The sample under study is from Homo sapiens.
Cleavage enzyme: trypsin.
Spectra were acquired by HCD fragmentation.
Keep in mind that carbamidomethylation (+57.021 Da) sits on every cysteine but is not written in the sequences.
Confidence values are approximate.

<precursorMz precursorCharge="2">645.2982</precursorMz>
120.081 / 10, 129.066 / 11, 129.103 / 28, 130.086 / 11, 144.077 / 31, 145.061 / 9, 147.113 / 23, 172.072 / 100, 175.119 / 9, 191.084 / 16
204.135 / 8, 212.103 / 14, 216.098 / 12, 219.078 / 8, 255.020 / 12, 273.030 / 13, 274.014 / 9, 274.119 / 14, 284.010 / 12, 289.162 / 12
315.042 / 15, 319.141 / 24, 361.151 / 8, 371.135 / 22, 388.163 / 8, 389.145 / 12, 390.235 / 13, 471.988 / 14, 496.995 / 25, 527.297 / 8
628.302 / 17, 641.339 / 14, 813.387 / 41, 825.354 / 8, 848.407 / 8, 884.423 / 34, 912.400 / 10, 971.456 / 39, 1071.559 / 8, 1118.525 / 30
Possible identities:
1) [+43.0058]-QFSAGDNHSGVK - 99%
Molecular formula: C53H80N18O20; Calculated mass: 1288.5796 Da; Precursor mass error: +1.7 ppm; Backbone bonds with an ion: 8 of 11; Source protein: Sushi domain-containing protein 5 (SUSD5, O60279); Location: 317-328; Species: Homo sapiens
Assigned peaks:
120.081 / 10 imm. F, 129.066 / 11 int(AG), 129.103 / 28 y1-H2O, 130.086 / 11 y1-NH3, 144.077 / 31 a1, 145.061 / 9 int(SG), 147.113 / 23 y1, 172.072 / 100 b1, 175.119 / 9 none, 191.084 / 16 none
204.135 / 8 none, 212.103 / 14 none, 216.098 / 12 int(SAG), 219.078 / 8 none, 255.020 / 12 none, 273.030 / 13 none, 274.014 / 9 none, 274.119 / 14 none, 284.010 / 12 none, 289.162 / 12 none
315.042 / 15 none, 319.141 / 24 b2, 361.151 / 8 none, 371.135 / 22 none, 388.163 / 8 b3-H2O, 389.145 / 12 b3-NH3, 390.235 / 13 y4, 471.988 / 14 none, 496.995 / 25 none, 527.297 / 8 y5
628.302 / 17 none, 641.339 / 14 y6, 813.387 / 41 y8, 825.354 / 8 none, 848.407 / 8 none, 884.423 / 34 y9, 912.400 / 10 none, 971.456 / 39 y10, 1071.559 / 8 none, 1118.525 / 30 y11